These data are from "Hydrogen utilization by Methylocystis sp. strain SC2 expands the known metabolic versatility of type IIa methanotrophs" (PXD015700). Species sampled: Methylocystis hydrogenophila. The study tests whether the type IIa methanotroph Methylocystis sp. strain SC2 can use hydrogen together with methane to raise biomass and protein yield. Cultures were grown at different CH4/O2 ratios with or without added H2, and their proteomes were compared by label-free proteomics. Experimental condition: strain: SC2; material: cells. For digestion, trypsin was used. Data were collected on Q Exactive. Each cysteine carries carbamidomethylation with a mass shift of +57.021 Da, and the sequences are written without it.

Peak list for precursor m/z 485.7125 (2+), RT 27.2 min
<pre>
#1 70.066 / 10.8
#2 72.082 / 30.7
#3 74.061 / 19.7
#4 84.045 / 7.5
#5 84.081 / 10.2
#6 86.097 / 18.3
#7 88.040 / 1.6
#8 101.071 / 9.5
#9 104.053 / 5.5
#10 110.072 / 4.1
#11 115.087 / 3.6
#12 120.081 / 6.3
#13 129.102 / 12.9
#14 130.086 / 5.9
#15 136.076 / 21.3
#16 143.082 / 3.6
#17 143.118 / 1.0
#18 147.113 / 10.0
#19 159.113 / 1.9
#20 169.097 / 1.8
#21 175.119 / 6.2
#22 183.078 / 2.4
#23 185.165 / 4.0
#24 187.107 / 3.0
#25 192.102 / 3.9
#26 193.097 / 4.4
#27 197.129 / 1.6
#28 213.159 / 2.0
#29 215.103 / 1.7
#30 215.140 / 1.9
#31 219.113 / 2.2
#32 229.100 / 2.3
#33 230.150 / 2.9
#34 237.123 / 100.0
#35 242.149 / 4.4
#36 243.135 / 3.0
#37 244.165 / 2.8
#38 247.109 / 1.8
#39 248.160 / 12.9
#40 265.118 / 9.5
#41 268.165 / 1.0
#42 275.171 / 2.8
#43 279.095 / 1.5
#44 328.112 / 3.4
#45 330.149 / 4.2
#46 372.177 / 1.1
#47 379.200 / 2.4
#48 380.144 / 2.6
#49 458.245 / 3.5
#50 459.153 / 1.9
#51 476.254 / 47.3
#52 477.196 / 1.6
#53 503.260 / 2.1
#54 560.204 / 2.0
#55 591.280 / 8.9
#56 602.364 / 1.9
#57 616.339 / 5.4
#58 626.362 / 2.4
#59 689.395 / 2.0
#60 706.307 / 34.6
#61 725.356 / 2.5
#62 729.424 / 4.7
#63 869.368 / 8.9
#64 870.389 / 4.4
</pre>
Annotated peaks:
  147.113 y1 +K
  248.160 y2 +T
  379.200 y3 +M
  476.254 y4 +P
  591.280 y5 +D
  706.307 y6 +D
  869.368 y7 +Y
  265.118 b2 +TY
  380.144 b3 +D
  129.102 y1-18
  130.086 y1-17
  230.150 y2-18
  458.245 y4-18
  247.109 b2-18
  74.061 a1
  237.123 a2
  477.196 precursor-17^2
  229.100 int(PM)
  279.095 int(YD)
  328.112 int(DDP)
  330.149 int(PMT)
  459.153 int(DDPM)
  70.066 Imm-P
  84.081 Imm-K-17
  88.040 Imm-D
  104.053 Imm-M
  136.076 Imm-Y
Top candidate: TYDDPMTK
Confidence in the match: confident
Monoisotopic mass: 969.4113 Da; Mass error: -0.9 ppm; Intensity explained: 68%; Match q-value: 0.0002; Source protein: Chaperone protein DnaK (dnaK, A0ABX6EHL0); Residues: 76-83